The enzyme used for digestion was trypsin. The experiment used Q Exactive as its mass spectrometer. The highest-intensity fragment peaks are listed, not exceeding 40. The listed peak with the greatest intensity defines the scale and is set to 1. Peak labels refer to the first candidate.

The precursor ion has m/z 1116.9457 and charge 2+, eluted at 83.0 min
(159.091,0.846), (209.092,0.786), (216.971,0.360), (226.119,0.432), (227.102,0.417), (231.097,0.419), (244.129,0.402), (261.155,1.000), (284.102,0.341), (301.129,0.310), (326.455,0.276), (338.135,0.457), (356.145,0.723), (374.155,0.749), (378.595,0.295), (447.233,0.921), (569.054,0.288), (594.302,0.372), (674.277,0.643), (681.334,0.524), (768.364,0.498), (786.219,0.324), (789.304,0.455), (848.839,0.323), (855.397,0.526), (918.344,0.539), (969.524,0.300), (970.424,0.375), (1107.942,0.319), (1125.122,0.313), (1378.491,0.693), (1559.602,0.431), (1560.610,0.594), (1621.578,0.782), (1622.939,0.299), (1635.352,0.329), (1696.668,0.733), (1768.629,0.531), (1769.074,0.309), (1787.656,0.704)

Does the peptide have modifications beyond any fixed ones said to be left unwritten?
Yes, list acetylation on the N-terminus.

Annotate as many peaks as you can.
- imm. W, 159.091
- b2-18, 227.102
- int. TE, 231.097
- y2-17, 244.129
- y2, 261.155
- int. YH, 301.129
- b3-18, 356.145
- b3, 374.155
- y3, 447.233
- y4, 594.302
- b5, 674.277
- y5, 681.334
- y6, 768.364
- b6, 789.304
- y14^2, 848.839
- y7, 855.397
- b7, 918.344
- y8, 970.424
- p-18^2, 1107.942
- b11, 1378.491
- y13, 1559.602
- y13 isotope, 1560.610
- b14-18, 1621.578
- y14, 1696.668
- b15-18, 1768.629

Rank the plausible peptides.
(+42.01)-TTEYHDETEDDSSSFWNK
Estimated confidence: 0.99

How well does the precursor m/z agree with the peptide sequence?
By calculation the m/z is 1116.9456, which means an error of +0.1 ppm.

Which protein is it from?
C-type lectin domain family 10 member A (CLEC10A, A0A0E3EKP6), residues 2 to 19 (other genes whose proteins hold it: 1).

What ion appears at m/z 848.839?
The ion y14^2 accounts for m/z 848.839: the last 14 residues (HDETEDDSSSFWNK), charge 2+.